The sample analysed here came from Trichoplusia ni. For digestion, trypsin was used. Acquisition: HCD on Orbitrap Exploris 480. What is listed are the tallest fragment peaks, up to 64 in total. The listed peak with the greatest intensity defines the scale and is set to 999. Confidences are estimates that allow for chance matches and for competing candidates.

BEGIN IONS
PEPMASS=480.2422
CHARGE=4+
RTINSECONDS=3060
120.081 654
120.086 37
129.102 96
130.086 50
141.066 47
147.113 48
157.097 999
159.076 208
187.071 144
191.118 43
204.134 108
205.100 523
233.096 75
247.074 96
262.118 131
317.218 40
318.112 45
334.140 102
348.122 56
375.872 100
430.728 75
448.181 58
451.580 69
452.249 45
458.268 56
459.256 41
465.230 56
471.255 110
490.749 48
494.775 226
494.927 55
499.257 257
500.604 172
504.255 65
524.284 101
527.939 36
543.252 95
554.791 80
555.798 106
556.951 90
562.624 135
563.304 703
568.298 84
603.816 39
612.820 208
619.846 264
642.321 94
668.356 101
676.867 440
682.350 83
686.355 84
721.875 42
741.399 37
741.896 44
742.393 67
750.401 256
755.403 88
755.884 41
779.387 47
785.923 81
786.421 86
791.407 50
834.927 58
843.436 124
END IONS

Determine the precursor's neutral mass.
Computed: 1916.940 Da. Method: (m/z − 1.00728) × 4.

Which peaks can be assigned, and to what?
147.113 is y1, 459.256 is y7^2, 494.775 is y8^2, 563.304 is y9^2, 375.872 is y9^3, 619.846 is y10^2, 676.867 is y11^2, 451.580 is y11^3, 750.401 is y12^2, 500.604 is y12^3, 785.923 is y13^2, 524.284 is y13^3, 843.436 is y14^2, 562.624 is y14^3, 233.096 is b2, 348.122 is b3, 129.102 is y1-18, 130.086 is y1-17, 554.791 is y9-17^2, 668.356 is y11-17^2, 741.399 is y12-18^2, 741.896 is y12-17^2, 834.927 is y14-17^2, 205.100 is a2, 159.076 is int DA-28, 187.071 is int DA, 247.074 is int MD, 262.118 is int FN, 318.112 is int MDA, 334.140 is int DAF, 448.181 is int DAFN, 120.081 is immonium F, 742.393 is y12-17^2 iso1, 786.421 is y13^2 iso1

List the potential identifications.
* TMDAFNIHAFSHRSRK 99%

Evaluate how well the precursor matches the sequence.
Since the calculated m/z is 480.2430, the error works out to -1.6 ppm.

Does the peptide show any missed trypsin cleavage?
2, namely after R13 and R15.

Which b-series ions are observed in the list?
b2 and b3.

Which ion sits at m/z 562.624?
The ion y14^3 gives the peak at m/z 562.624; it corresponds to the last 14 residues (DAFNIHAFSHRSRK), charge 3+.